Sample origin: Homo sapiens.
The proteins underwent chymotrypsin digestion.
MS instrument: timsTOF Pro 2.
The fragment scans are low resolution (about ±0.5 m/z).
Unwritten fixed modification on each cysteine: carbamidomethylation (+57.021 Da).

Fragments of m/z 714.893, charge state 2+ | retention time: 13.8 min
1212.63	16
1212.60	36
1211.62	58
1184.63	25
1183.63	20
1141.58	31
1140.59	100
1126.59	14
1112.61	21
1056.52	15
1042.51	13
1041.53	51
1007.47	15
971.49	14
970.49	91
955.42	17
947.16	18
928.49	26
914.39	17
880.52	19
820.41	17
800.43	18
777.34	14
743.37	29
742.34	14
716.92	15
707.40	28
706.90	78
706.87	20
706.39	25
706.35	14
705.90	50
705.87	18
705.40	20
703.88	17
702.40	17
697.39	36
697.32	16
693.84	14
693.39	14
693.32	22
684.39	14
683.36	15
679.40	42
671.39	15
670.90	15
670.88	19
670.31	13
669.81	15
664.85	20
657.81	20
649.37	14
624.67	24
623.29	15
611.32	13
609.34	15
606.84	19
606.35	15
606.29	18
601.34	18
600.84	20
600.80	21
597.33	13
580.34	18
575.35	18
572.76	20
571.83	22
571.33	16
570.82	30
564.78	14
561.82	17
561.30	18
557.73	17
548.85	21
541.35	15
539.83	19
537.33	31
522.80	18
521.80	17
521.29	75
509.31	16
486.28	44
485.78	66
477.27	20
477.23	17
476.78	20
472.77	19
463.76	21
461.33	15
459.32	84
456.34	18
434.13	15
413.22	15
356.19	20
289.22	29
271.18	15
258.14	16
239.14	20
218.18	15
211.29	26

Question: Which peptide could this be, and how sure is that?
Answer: VQERLTQDAVAKA (prob. 95%)

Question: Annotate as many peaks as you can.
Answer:
1140.59	b10
970.49	b8
459.32	y5
521.29	b9(2+)
485.78	b8(2+)
1211.62	b11
1041.53	b9
705.90	precursor-H2O(2+)
1212.60	b11 M+1
1141.58	b10 M+1
289.22	y3
1184.63	y11-NH3
1183.63	y11-H2O or a11
601.34	y11(2+)
702.40	y7
609.34	b5-NH3
218.18	y2
271.18	y3-H2O
971.49	b8 M+1
1042.51	b9 M+1

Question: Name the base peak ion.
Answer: At m/z 1140.59 the ion is b10, which denotes the first 10 residues (VQERLTQDAV), charge 1+.

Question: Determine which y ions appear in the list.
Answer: y2, y3, y5, y7 and y11.

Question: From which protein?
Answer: RNA transcription, translation and transport factor protein (RTRAF, Q9Y224), residues 160 to 172.